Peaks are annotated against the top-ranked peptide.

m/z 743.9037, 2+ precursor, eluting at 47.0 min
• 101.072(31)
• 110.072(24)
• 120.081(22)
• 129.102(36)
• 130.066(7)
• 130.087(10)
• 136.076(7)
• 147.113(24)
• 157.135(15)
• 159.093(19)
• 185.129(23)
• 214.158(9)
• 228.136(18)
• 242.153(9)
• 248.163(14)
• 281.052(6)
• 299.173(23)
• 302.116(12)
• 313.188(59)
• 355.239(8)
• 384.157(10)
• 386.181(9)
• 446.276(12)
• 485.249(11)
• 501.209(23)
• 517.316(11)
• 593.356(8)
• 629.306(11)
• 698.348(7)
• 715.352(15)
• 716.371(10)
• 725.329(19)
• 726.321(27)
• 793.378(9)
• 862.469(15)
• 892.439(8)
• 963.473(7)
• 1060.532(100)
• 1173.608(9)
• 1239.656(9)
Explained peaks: 129.102 is y1-H2O, 147.113 is y1, 159.093 is immonium W, 248.163 is y2, 302.116 is b2, 716.371 is y6, 130.087 is y1-NH3, 1239.656 is b10, 593.356 is y10++
Possible sequences: {"WDVTLRPELETK": "90%"}
Modifications: none; Molecular formula: C67H107N17O21; Calculated monoisotopic mass: 1485.7827 Da; Precursor mass error: +6.8 ppm; Matched intensity: 20%; Bond coverage: 4 of 11; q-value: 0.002; Species: Saccharomyces cerevisiae; Stretches of unproven order: W1-D2, V3-R6, P7-E10

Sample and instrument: organism=Saccharomyces cerevisiae. Recorded for this sample: material: mitochondria; genotype: wild type; method: Orbitrap Exploris 480, DDA positive mode. Enzyme: trypsin. Fragmentation type: HCD.